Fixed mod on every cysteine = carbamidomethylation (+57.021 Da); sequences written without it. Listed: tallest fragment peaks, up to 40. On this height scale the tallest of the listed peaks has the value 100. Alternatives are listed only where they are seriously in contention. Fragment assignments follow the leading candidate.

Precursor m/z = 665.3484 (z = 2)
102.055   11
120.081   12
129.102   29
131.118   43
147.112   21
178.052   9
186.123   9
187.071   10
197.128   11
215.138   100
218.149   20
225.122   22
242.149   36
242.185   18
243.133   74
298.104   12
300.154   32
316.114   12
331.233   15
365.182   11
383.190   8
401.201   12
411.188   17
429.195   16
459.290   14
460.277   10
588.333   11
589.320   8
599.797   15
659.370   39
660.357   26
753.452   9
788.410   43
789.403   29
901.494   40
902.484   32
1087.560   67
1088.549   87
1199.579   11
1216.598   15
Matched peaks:
mz,ion
147.11,y1 +K
218.15,y2 +A
331.23,y3 +L
459.29,y4 +Q
588.33,y5 +E
659.37,y6 +A
788.41,y7 +E
901.49,y8 +L
1087.56,y10 +GE
1216.60,y11 +Q(deam)
243.13,b2 +LQ(deam)
300.15,b3 +G
429.20,b4 +E
129.10,y1-H2O
1199.58,y11-NH3
599.80,y11-H2O++
225.12,b2-H2O
411.19,b4-H2O
215.14,a2
401.20,a4
187.07,internal Q(deam)G
242.15,internal QL
298.10,internal Q(deam)GE-H2O
316.11,internal Q(deam)GE
102.06,immonium E
Peptide candidates:
1. LQ(deam)GELEAEQLAK: 75%
Neutral mass: 1328.682 Da

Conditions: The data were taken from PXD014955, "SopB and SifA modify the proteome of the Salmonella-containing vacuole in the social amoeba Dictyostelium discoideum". The study covers Dictyostelium discoideum and Salmonella enterica subsp. enterica serovar Typhimurium str. 14028S. Sample details: fraction: gel slice 1. Proteolysis: trypsin. The spectra come from Q Exactive, and fragmentation was by HCD.